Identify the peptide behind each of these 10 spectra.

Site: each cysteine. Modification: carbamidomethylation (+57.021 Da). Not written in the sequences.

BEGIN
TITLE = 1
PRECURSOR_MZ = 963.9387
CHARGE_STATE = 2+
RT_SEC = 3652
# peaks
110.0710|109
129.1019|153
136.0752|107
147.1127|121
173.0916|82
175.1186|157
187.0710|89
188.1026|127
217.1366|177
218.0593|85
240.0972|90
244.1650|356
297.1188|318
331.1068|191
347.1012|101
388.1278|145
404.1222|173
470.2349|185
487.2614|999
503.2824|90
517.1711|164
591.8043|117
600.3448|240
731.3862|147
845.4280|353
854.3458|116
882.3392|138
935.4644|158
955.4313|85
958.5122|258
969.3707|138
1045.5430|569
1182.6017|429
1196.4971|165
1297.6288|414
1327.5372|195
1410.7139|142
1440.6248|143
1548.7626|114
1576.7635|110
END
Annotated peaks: y1+ +R = 175.1186 | y4+ +PTN = 487.2614 | y5+ +L = 600.3448 | y6+ +M = 731.3862 | y7+ +N = 845.4280 | y8+ +I = 958.5122 | y9+ +S = 1045.5430 | y10+ +H = 1182.6017 | y10++ = 591.8043 | y11+ +D = 1297.6288 | y12+ +I = 1410.7139 | b3+ +[Acetyl]-AGC = 331.1068 | b4+ +G = 388.1278 | b5+ +E = 517.1711 | b8+ +IDH = 882.3392 | b9+ +S = 969.3707 | b11+ +IN = 1196.4971 | b12+ +M = 1327.5372 | b13+ +L = 1440.6248 | y4-NH3+ = 470.2349 | a8+ = 854.3458 | p-NH3++ = 955.4313 | internal GE = 187.0710 | internal GC = 218.0593 | internal CGE = 347.1012 | internal GCGE = 404.1222 | immonium H = 110.0710
Best hit: [Acetyl]-AGCGEIDHSINMLPTNR
Match confidence: confident
Mods: acetylation on the N-terminus; Precursor mass error: -4.9 ppm; Explained intensity: 75%; Source protein: E3 ubiquitin-protein ligase RNF146 (RNF146, Q9NTX7)

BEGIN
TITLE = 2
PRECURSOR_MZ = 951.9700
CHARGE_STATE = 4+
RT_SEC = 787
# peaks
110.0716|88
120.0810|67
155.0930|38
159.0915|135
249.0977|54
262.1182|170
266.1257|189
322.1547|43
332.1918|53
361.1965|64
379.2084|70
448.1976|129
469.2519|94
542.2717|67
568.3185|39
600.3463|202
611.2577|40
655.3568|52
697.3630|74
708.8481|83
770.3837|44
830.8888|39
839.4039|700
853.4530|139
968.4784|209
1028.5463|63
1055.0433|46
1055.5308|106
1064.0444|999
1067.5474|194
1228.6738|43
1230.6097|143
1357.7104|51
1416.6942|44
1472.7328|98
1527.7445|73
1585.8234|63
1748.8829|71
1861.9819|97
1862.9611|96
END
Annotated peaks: y5+ = 600.3463 | y9+ = 1028.5463 | y11+ +TV = 1228.6738 | y12+ +E = 1357.7104 | y13+ +D = 1472.7328 | y14+ +I = 1585.8234 | y15+ +Y = 1748.8829 | y16+ +L = 1861.9819 | y18++ +HQ = 1064.0444 | y18-H2O++ = 1055.0433 | y18-NH3++ = 1055.5308 | internal HQL = 379.2084 | internal HQLY = 542.2717 | immonium H = 110.0716
Best hit: [Carbamyl]-NENVVNEYSSELEKHQLYIDETVNSNIPTNLR
Match confidence: fairly confident
Mods: carbamylation on the N-terminus; Precursor mass error: +7.1 ppm; Explained intensity: 41%; Source protein: Fibrinogen beta chain (FGB, P02675)

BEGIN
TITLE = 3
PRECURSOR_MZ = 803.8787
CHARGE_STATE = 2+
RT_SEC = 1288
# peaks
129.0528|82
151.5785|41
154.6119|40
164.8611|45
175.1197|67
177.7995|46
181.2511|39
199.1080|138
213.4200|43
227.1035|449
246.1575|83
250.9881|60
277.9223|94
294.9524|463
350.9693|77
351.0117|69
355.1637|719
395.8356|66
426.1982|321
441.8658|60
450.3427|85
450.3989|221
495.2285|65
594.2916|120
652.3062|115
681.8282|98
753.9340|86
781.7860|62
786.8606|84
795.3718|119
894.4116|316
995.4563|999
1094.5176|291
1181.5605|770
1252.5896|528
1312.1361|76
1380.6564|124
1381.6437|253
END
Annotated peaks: y1+ +R = 175.1197 | y2+ +A = 246.1575 | y5+ +NEY = 652.3062 | y7+ +NQ = 894.4116 | y8+ +T = 995.4563 | y9+ +V = 1094.5176 | y10+ +S = 1181.5605 | y11+ +A = 1252.5896 | y12+ +Q = 1380.6564 | b2+ +PE = 227.1035 | b3+ +Q = 355.1637 | b4+ +A = 426.1982 | y12-H2O++ = 681.8282 | b5-H2O+ = 495.2285 | b6-H2O+ = 594.2916 | a2+ = 199.1080 | p-NH3++ = 795.3718
Best hit: PEQASVTNQNEYAR
Match confidence: confident
Mods: none; Precursor mass error: +2.8 ppm; Explained intensity: 72%; Source protein: Palmitoyltransferase ZDHHC20 (ZDHHC20, Q5W0Z9)

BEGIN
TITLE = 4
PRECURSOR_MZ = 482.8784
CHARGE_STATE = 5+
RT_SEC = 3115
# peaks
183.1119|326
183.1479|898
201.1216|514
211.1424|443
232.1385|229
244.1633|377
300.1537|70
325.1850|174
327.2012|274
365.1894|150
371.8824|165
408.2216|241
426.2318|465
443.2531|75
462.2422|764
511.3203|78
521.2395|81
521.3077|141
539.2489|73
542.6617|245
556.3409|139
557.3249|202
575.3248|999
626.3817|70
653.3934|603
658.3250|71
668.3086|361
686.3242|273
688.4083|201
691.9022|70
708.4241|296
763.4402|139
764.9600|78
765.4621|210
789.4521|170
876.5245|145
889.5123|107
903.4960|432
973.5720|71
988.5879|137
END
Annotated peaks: y2+ +PK = 244.1633 | y4+ +AQ = 443.2531 | y5+ +L = 556.3409 | y6+ +P = 653.3934 | y6++ = 327.2012 | y8+ +VH = 889.5123 | y9+ +V = 988.5879 | y13++ = 708.4241 | y14++ +L = 764.9600 | y15+++ +P = 542.6617 | b3+ +NLH = 365.1894 | b5+ +SS = 539.2489 | b6+ +F = 686.3242 | y4-NH3+ = 426.2318 | b5-H2O+ = 521.2395 | b6-H2O+ = 668.3086 | a6+ = 658.3250 | internal LGE = 300.1537
Best hit: NLHSSFVPLGELKVVHPLAQPK
Match confidence: confident
Mods: none; Precursor mass error: +1.0 ppm; Explained intensity: 37%; Source protein: Pro-epidermal growth factor (EGF, P01133)

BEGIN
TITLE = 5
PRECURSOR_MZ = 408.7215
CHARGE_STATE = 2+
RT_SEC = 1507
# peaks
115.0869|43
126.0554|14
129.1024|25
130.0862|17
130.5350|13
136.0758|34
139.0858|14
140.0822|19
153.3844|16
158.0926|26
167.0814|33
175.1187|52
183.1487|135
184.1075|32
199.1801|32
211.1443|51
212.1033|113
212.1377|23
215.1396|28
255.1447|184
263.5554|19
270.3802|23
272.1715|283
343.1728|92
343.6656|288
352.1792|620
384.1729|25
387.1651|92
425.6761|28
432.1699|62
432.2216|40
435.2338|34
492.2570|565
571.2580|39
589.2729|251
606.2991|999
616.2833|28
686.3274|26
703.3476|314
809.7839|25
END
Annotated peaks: y1+ +R = 175.1187 | y2+ +P = 272.1715 | y3+ +Y = 435.2338 | y4+ +G = 492.2570 | y5+ +N = 606.2991 | y6+ +P = 703.3476 | y6++ = 352.1792 | b2+ +LP = 211.1443 | y1-NH3+ = 158.0926 | y2-NH3+ = 255.1447 | y5-NH3+ = 589.2729 | y6-NH3+ = 686.3274 | y6-NH3++ = 343.6656 | a2+ = 183.1487 | internal PN-CO = 184.1075 | internal PN = 212.1033 | immonium Y = 136.0758
Best hit: LPNGYPR
Match confidence: confident
Mods: none; Precursor mass error: -0.7 ppm; Explained intensity: 84%; Source protein: Fibroblast growth factor receptor substrate 2 (FRS2, Q8WU20)

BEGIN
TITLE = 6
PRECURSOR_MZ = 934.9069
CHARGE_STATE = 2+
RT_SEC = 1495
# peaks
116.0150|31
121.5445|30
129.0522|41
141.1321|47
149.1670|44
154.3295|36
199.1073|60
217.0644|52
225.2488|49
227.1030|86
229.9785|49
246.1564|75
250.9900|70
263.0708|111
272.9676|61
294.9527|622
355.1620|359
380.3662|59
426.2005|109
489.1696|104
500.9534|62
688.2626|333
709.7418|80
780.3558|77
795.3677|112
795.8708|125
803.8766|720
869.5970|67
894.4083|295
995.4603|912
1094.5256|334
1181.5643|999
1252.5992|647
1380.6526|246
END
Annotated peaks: y2+ +AR = 246.1564 | y6+ = 780.3558 | y7+ +N = 894.4083 | y8+ +T = 995.4603 | y9+ +V = 1094.5256 | y10+ +S = 1181.5643 | y11+ +A = 1252.5992 | y12+ +Q = 1380.6526 | y14++ +PE = 803.8766 | b2+ +M[Oxidation]D = 263.0708 | b4+ +PE = 489.1696 | b6+ +QA = 688.2626 | y14-NH3++ = 795.3677 | internal PE-CO = 199.1073 | internal PE = 227.1030 | internal PEQ = 355.1620 | internal PEQA = 426.2005 | y14-NH3++ isotope = 795.8708
Best hit: M[Oxidation]DPEQASVTNQNEYAR
Match confidence: confident
Mods: oxidation on M1; Precursor mass error: -0.8 ppm; Explained intensity: 80%; Source protein: Palmitoyltransferase ZDHHC20 (ZDHHC20, Q5W0Z9)

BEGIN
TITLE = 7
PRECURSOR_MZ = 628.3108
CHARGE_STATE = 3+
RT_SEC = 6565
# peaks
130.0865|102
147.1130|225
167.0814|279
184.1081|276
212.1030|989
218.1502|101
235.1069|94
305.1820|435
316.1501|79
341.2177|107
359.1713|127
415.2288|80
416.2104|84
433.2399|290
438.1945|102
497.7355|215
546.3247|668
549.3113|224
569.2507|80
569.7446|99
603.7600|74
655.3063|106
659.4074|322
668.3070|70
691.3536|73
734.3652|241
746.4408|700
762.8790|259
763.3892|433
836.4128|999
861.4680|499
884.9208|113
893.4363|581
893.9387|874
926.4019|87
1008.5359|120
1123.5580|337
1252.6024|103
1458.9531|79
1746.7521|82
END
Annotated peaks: y1+ +K = 147.1130 | y2+ +A = 218.1502 | y3+ +S = 305.1820 | y4+ +Q = 433.2399 | y5+ +L = 546.3247 | y6+ +L = 659.4074 | y7+ +S = 746.4408 | y8+ +D = 861.4680 | y9+ +F = 1008.5359 | y10+ +D = 1123.5580 | y11+ +E = 1252.6024 | y13++ +SK = 734.3652 | y14++ +G = 762.8790 | y15++ +F = 836.4128 | y16++ +N = 893.4363 | b2+ +PN = 212.1030 | b3+ +F = 359.1713 | b8++ = 438.1945 | b10++ +FD = 569.2507 | y1-NH3+ = 130.0865 | y4-H2O+ = 415.2288 | y4-NH3+ = 416.2104 | y16-NH3++ = 884.9208 | b11-H2O++ = 603.7600 | a2+ = 184.1081 | internal DSL = 316.1501 | y16++ isotope = 893.9387
Best hit: PNFGSKEDFDSLLQSAK
Match confidence: confident
Mods: none; Precursor mass error: -0.2 ppm; Explained intensity: 82%; Source protein: Amino acid transporter heavy chain SLC3A2 (SLC3A2, P08195)

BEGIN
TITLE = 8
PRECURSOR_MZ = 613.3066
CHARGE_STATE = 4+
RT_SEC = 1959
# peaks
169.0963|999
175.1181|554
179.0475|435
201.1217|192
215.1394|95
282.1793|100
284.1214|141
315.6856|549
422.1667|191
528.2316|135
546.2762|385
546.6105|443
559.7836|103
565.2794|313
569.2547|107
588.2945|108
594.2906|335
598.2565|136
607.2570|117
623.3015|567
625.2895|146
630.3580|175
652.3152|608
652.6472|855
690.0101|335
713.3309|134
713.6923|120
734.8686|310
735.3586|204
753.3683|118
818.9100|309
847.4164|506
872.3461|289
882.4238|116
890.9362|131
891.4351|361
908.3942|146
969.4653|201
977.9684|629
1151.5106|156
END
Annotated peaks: y1+ +R = 175.1181 | y5+ = 630.3580 | y5++ = 315.6856 | y12++ = 734.8686 | y14++ +PA = 818.9100 | y14+++ = 546.2762 | y15++ +G = 847.4164 | y15+++ = 565.2794 | y16++ +S = 890.9362 | y16+++ = 594.2906 | y17+++ +S = 623.3015 | y18++ +S = 977.9684 | y18+++ = 652.3152 | y19+++ +I = 690.0101 | y20+++ +A = 713.6923 | y21++++ +P = 559.7836 | y7-NH3+ = 891.4351 | y16-NH3++ = 882.4238 | y18-NH3++ = 969.4653 | internal PA = 169.0963 | internal IS = 201.1217 | internal PAI = 282.1793 | internal DPA = 284.1214 | y14+++ isotope = 546.6105 | y18+++ isotope = 652.6472
Best hit: VDPAISSSGPAGSYRPYDEGLRR
Match confidence: fairly confident
Mods: none; Precursor mass error: -0.5 ppm; Explained intensity: 79%; Source protein: Lysosomal alpha-glucosidase (GAA, P10253)

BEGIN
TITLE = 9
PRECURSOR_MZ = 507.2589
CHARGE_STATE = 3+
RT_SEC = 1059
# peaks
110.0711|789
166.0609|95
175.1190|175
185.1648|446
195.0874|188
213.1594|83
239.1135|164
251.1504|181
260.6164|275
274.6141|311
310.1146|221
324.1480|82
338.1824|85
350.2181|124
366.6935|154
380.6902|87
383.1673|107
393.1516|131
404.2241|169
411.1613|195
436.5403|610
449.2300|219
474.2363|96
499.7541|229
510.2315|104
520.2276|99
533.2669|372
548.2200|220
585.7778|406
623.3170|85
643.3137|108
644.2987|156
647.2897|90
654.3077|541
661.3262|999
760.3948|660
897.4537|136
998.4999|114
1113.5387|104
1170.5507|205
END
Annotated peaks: y1+ +R = 175.1190 | y3+ +QT = 404.2241 | y4+ +E = 533.2669 | y5+ +Q = 661.3262 | y6+ +V = 760.3948 | y7+ +H = 897.4537 | y7++ = 449.2300 | y8+ +T = 998.4999 | y8++ = 499.7541 | y10+ +GD = 1170.5507 | y10++ = 585.7778 | y11++ +H = 654.3077 | y11+++ = 436.5403 | y12+++ +L = 474.2363 | b2+ +VL = 213.1594 | b3+ +H = 350.2181 | b6+ +GDT = 623.3170 | b7++ +H = 380.6902 | y5-H2O+ = 643.3137 | y5-NH3+ = 644.2987 | a2+ = 185.1648 | internal HG = 195.0874 | internal TH = 239.1135 | internal LH = 251.1504 | internal HGD = 310.1146 | internal THV = 338.1824 | internal HGDT = 411.1613 | immonium H = 110.0711
Best hit: VLHGDTHVQEQTR
Match confidence: confident
Mods: none; Precursor mass error: +0.6 ppm; Explained intensity: 82%; Source protein: Integrin alpha-IIb (ITGA2B, P08514)

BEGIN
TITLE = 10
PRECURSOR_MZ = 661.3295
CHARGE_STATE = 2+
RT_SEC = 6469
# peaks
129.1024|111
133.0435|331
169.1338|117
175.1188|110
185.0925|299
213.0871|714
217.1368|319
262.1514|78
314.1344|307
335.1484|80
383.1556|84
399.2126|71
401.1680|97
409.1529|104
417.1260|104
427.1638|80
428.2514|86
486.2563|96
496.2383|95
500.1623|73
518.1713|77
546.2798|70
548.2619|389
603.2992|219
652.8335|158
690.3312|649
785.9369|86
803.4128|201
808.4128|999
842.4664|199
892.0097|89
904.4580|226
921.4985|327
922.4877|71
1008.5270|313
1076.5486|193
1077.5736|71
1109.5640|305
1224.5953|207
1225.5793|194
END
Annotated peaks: y1+ +R = 175.1188 | y2+ +C = 335.1484 | y4+ +NV = 548.2619 | y6+ +FI = 808.4128 | y7+ +L = 921.4985 | y8+ +S = 1008.5270 | y9+ +T = 1109.5640 | y10+ +D = 1224.5953 | b2+ +PD = 213.0871 | b3+ +T = 314.1344 | b4+ +S = 401.1680 | y7-NH3+ = 904.4580 | y9-H2O++ = 546.2798 | b4-H2O+ = 383.1556 | b5-H2O+ = 496.2383 | a2+ = 185.0925 | immonium C(cam) = 133.0435
Best hit: PDTSLFINVCR
Match confidence: confident
Mods: only the fixed ones; Precursor mass error: -3.9 ppm; Explained intensity: 59%; Source protein: Cation-independent mannose-6-phosphate receptor (IGF2R, P11717)

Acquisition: Source species: Homo sapiens. Fragmentation = HCD.